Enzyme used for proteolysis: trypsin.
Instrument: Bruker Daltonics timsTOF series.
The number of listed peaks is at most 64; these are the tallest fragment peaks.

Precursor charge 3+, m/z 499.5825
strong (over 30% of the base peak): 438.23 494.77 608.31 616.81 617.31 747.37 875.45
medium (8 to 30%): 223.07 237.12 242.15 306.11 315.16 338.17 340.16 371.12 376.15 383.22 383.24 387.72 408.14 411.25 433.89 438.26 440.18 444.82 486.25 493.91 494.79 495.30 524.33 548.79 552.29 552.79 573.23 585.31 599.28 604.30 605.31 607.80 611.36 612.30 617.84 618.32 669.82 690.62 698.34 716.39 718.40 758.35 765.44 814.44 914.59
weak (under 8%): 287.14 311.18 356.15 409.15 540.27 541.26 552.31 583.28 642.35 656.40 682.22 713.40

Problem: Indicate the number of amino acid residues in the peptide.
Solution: Its length is 12 residues.

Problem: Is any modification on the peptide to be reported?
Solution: No, none to report.

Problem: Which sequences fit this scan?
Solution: TYEDIKENLESR, probability 99%

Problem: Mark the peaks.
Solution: 618.32 is y5, 747.37 is y6, 875.45 is y7, 438.23 is y7^2+, 494.77 is y8^2+, 552.29 is y9^2+, 616.81 is y10^2+, 698.34 is y11^2+, 486.25 is y8-17^2+, 607.80 is y10-18^2+, 376.15 is b3-18, 237.12 is a2, 493.91 is precursor-17^3+, 617.31 is y10^2+ isotope

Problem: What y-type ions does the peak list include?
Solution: y5, y6, y7, y8, y9, y10 and y11.

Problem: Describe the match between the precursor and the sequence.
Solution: Theoretical m/z 499.5791; mass error +6.8 ppm.

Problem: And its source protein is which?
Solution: 3-mercaptopyruvate sulfurtransferase (MPST, P25325, Homo sapiens), residues 165 to 176; number of other genes with the same peptide: 4.